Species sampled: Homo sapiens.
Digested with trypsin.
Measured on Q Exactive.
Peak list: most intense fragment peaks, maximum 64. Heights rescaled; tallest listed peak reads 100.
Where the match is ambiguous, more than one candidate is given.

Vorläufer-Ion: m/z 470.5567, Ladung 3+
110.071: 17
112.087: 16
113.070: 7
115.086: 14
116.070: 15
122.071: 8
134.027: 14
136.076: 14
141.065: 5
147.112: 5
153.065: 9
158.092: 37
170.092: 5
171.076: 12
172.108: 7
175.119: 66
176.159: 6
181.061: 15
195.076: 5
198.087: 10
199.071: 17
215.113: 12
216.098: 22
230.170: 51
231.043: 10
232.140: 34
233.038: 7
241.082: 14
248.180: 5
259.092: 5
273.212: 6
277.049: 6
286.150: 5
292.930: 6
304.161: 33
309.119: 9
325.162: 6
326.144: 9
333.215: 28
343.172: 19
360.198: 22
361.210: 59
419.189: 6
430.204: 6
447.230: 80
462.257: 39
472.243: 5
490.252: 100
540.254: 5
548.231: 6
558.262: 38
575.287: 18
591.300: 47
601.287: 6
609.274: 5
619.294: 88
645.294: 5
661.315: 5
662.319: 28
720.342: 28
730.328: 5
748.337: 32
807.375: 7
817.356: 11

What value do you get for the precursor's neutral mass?
1408.648 Da; that is (m/z − 1.00728) times 3.

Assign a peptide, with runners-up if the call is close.
(tmt)-MEEESQSQGR
Est. probability: 0.99
Also possible: n/a

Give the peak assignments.
112.09 = imm(R-NH3); 158.09 = y1-NH3; 175.12 = y1; 198.09 = int(SQ-H2O); 215.11 = y2-NH3; 216.10 = int(SQ); 230.17 = cleaved tag; 232.14 = y2; 241.08 = int(EE-H2O); 259.09 = int(EE); 333.22 = a1; 343.17 = y3-NH3; 360.20 = y3; 361.21 = b1; 430.20 = y4-NH3; 447.23 = y4; 462.26 = a2; 472.24 = b2-H2O; 490.25 = b2; 558.26 = y5-NH3; 575.29 = y5; 591.30 = a3; 601.29 = b3-H2O; 619.29 = b3; 645.29 = y6-NH3; 662.32 = y6; 720.34 = a4; 730.33 = b4-H2O; 748.34 = b4; 817.36 = b5-H2O